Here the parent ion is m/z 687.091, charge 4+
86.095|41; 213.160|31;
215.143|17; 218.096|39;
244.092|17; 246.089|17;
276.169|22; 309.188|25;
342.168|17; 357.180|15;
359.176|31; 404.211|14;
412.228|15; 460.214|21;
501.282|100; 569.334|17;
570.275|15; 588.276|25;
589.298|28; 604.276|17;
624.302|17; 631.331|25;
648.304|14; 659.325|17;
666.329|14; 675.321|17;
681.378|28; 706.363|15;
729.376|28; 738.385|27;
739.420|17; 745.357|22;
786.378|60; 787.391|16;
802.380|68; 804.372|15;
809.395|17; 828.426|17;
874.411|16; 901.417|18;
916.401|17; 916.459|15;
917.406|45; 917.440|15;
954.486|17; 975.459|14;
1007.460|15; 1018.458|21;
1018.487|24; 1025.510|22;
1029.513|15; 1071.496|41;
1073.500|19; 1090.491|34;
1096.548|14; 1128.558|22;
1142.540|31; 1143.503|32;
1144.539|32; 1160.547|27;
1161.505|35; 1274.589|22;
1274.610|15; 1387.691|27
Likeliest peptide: NMITGAAQMDGAILVVAATDGPM(+15.99)PQTR
Conf.: firm, 99%
Formula: C114H193N33O39S3; Calculated mass: 2744.3296 Da; Cleavages seen: 17 of 26; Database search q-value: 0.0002; Source protein: Elongation factor Tu (tufA, P0A6N3); Organism: Escherichia coli
Annotation: 501.282 y4; 802.380 y7; 917.406 y8; 1071.496 y10-H2O; 86.095 imm(L/I); 218.096 a2; 1161.505 b12; 1143.503 b12-H2O; 1142.540 y11-H2O; 213.160 internal LV; 359.176 b3; 1160.547 y11; 1387.691 b14; 588.276 b6; 1274.589 b13; 276.169 y2; 745.357 y6; 1025.510 y10-CH4SO; 460.214 b4; 1018.458 y9; 244.092 internal DGA; 246.089 b2; 659.325 b7; 787.391 b8; 357.180 internal DGAI; 570.275 b6-H2O; 648.304 y5; 1096.548 y11-CH4SO

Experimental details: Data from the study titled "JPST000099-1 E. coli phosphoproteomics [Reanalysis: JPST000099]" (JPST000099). Species of origin: Escherichia coli. Enzyme used for proteolysis: trypsin. Spectra from TripleTOF 5600.